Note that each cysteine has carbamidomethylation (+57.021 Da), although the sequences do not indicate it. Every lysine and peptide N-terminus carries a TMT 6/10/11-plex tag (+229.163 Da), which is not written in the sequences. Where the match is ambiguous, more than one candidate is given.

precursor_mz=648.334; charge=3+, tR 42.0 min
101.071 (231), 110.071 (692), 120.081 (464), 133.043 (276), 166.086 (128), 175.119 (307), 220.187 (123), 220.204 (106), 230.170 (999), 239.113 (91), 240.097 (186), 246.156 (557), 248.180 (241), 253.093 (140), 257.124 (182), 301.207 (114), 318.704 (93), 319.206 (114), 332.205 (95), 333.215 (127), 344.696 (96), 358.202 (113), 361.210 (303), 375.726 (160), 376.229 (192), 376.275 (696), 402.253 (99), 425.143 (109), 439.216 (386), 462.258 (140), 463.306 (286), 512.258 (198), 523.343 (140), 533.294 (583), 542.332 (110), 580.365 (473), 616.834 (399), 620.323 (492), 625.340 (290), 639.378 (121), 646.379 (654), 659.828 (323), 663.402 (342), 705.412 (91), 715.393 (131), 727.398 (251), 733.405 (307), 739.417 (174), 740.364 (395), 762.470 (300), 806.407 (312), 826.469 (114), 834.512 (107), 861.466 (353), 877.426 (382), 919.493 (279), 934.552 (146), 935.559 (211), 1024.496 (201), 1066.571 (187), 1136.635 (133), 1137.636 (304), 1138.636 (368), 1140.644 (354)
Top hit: TAMLCLFHDLHEAR
How sure: 99%
Modifications: only the fixed ones; Explained intensity: 43%; Cleavages seen: 11 of 13; Source protein: 5'-deoxynucleotidase (DQK91_00185, A0A6P1ZMX5); Protein positions: 71-84
Fragment matches:
101.071 231 ?
110.071 692 imm. H
120.081 464 imm. F
133.043 276 imm. C(cam)
166.086 128 ?
175.119 307 y1
220.187 123 ?
220.204 106 ?
230.170 999 cleaved tag
239.113 91 ?
240.097 186 ?
246.156 557 y2
248.180 241 ?
253.093 140 ?
257.124 182 ?
301.207 114 ?
318.704 93 ?
319.206 114 ?
332.205 95 ?
333.215 127 ?
344.696 96 ?
358.202 113 ?
361.210 303 ?
375.726 160 ?
376.229 192 ?
376.275 696 ?
402.253 99 b2
425.143 109 ?
439.216 386 y7++
462.258 140 ?
463.306 286 ?
512.258 198 y4
523.343 140 ?
533.294 583 b3
542.332 110 ?
580.365 473 ?
616.834 399 ?
620.323 492 ?
625.340 290 y5
639.378 121 ?
646.379 654 b4
659.828 323 b9++
663.402 342 ?
705.412 91 ?
715.393 131 ?
727.398 251 ?
733.405 307 ?
739.417 174 ?
740.364 395 y6
762.470 300 ?
806.407 312 b5
826.469 114 ?
834.512 107 ?
861.466 353 ?
877.426 382 y7
919.493 279 b6
934.552 146 ?
935.559 211 ?
1024.496 201 y8
1066.571 187 ?
1136.635 133 ?
1137.636 304 ?
1138.636 368 ?
1140.644 354 ?

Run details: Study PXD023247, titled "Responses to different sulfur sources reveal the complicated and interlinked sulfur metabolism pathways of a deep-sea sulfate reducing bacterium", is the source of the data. Taxonomy: Oceanidesulfovibrio marinus. Sample details: run type: fraction series; strain: CS1; material: cells. Proteins were proteolysed with trypsin. How were the spectra acquired? On Q Exactive Plus, using HCD.